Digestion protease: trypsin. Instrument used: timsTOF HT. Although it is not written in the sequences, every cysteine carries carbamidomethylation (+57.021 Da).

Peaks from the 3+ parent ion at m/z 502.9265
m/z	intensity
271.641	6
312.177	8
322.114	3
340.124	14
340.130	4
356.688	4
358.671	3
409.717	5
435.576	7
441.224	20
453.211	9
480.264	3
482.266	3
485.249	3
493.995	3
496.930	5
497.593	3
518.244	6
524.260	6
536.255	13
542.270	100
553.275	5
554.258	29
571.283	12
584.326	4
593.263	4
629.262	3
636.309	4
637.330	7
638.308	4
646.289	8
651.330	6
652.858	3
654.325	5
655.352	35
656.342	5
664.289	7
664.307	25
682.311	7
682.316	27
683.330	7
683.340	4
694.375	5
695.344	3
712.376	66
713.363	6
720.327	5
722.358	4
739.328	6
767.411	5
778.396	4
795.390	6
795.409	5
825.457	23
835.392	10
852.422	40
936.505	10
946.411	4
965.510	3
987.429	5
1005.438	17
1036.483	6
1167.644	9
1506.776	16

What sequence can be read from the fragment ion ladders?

Precursor: m/z 502.9265; charge: 3+; neutral mass: 1505.758 Da.

y ions, from the C-terminus, starting at water plus a proton (19.018):
y2 312.177: +293.159 = a gap, perhaps H + R
y3 441.224: +129.047 = E
y4 542.270: +101.046 = T
y5 655.352: +113.082 = L/I
y6 712.376: +57.024 = G
y7 825.457: +113.081 = L/I
y(n) 1167.644: +342.187 = a gap, perhaps R + W
From the final y ion to the whole peptide (MH+): 339.12 = an unread stretch

b series, read from the N-terminus, starting from a proton (1.007):
b(n) 340.124: +339.117 = an unread stretch
b(n) 453.211: +113.087 = L/I
b(n) 554.258: +101.047 = T
b(n) 682.316: +128.058 = Q
b(n) 795.409: +113.093 = L/I
b(n) 852.422: +57.013 = G
b(n) 965.510: +113.088 = L/I

Together the steps give {339.117}LTQLGLTE{293.159}, with each open stretch written as its mass. Leu and Ile weigh the same, so both are written L.

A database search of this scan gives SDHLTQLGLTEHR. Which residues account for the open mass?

339.117 Da is SDH, whose residues add up to 339.118.
293.159 Da is HR, whose residues add up to 293.160.
Peptide mass: 1505.759 Da (calculated).

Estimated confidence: 99%
Assignments: 542.270 (y4) | 712.376 (y6) | 852.422 (b8) | 655.352 (y5) | 554.258 (b5) | 682.316 (b6) | 664.307 (b6-H2O) | 825.457 (y7) | 441.224 (y3) | 1506.776 (parent) | 340.124 (b3) | 536.255 (b5-H2O) | 835.392 (b8-NH3) | 936.505 (y8-NH3) | 453.211 (b4) | 1167.644 (y10) | 312.177 (y2) | 435.576 (y11+++) | 524.260 (y4-H2O) | 271.641 (y4++) | 496.930 (parent-H2O+++) | 654.325 (a6) | 694.375 (y6-H2O) | 795.409 (b7) | 767.411 (a7) | 356.688 (y6++) | 584.326 (y10++) | 965.510 (b9) | 652.858 (y11++) | 322.114 (b3-H2O) | 695.344 (y6-NH3)